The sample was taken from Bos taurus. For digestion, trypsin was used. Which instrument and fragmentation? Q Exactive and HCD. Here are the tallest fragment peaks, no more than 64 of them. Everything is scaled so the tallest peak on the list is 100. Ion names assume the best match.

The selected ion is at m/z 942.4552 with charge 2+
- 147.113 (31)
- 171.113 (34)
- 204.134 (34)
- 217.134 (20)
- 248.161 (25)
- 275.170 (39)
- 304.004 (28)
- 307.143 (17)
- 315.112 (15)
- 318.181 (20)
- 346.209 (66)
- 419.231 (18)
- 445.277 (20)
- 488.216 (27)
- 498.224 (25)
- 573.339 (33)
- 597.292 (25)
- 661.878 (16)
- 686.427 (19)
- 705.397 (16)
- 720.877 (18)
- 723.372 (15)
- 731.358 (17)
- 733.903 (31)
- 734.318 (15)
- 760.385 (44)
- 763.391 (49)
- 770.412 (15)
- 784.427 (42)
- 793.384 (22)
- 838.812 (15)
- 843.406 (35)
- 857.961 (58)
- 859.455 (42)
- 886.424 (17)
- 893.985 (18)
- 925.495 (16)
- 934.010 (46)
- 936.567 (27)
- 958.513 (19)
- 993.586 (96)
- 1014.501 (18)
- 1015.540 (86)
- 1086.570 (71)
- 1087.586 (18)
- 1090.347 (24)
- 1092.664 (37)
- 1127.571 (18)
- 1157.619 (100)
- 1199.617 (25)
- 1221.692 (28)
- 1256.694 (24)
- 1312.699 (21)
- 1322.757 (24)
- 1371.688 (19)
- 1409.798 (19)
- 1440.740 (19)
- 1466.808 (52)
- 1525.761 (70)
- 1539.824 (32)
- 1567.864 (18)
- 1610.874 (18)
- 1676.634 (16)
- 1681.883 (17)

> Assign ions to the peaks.
147.113: y1
248.161: y2
723.372: y6
886.424: y7
1014.501: y8
1127.571: y9
1371.688: y11
1525.761: y13
763.391: y13^2+
843.406: y14^2+
171.113: a2

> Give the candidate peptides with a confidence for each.
TPC(cam)PGPFLQYNFDVTK
Confidence: very high
Probable second peptide in the scan: VAFTGSTEVGHLIQVAAGK, 2+, precursor 943.01. Ions: y2 204.134, y3 275.170, b3 318.181, y4 346.209, b4 419.231, y5 445.277, y6 573.339, y9 936.567, y10 993.586, y12 1221.692, b14 1440.740, b15 1539.824, b17 1681.883